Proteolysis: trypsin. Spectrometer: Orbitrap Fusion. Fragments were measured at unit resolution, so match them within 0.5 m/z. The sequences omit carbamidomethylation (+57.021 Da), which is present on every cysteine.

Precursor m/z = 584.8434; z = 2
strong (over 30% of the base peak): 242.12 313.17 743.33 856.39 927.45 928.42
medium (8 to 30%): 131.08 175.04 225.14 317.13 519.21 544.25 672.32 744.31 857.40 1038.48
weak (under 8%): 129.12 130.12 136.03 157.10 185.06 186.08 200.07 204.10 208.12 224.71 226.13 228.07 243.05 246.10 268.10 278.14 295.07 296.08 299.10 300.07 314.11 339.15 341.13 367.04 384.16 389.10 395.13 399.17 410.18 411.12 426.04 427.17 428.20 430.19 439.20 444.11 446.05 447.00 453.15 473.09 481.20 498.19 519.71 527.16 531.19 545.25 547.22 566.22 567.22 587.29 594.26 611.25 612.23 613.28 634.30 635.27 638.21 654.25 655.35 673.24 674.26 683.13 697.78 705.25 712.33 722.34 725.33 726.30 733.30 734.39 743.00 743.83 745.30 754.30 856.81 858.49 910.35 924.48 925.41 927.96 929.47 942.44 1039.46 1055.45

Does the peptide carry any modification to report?
No reportable modification.

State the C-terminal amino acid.
R, that is, arginine.

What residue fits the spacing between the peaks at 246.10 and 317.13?
The peaks are 71.03 apart, matching alanine (A) with residue mass 71.04.

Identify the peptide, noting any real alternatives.
LQAIAQNIAAR
Certainty: 99%
Also possible: -

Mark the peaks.
157.10 y1-18, 175.04 y1, 225.14 b2-17, 242.12 b2, 246.10 y2, 295.07 b3-18, 296.08 b3-17, 313.17 b3, 317.13 y3, 430.19 y4, 544.25 y5, 545.25 y5 isotope, 655.35 y6-17, 672.32 y6, 673.24 y6 isotope, 725.33 y7-18, 726.30 y7-17, 743.33 y7, 856.39 y8, 927.45 y9, 1038.48 y10-17, 1039.46 y10-17 isotope, 1055.45 y10

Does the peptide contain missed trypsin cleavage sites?
None.

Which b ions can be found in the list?
b2 and b3.

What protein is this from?
Iron-sulfur cluster carrier protein (Tery_1165, Q116P8), residues 339 to 349.